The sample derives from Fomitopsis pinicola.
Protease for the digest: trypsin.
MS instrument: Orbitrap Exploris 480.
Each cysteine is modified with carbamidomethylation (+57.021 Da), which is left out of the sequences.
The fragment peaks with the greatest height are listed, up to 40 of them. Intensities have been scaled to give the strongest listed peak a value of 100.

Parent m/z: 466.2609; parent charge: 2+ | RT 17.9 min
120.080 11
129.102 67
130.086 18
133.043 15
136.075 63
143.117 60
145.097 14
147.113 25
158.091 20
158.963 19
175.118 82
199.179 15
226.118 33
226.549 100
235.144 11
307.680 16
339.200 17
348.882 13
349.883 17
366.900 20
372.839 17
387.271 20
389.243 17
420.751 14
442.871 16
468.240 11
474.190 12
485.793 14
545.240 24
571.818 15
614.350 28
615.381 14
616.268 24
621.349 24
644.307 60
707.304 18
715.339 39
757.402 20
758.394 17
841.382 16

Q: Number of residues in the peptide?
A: 7 residues in total.

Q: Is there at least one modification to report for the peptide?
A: None to report.

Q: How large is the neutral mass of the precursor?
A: 930.507 Da = 2 × (m/z − 1.00728).

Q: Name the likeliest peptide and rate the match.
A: CRVEVLR - 0.95

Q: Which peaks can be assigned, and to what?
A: y(1) 175.12 | y(3) 387.27 | y(5) 615.38 | b(6) 757.40 | y(1)-NH3 158.09 | a(1) 133.04

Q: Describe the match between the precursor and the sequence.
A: Taking 466.2607 as the calculated m/z, the error equals +0.4 ppm.

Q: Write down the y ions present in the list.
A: y1, y3 and y5.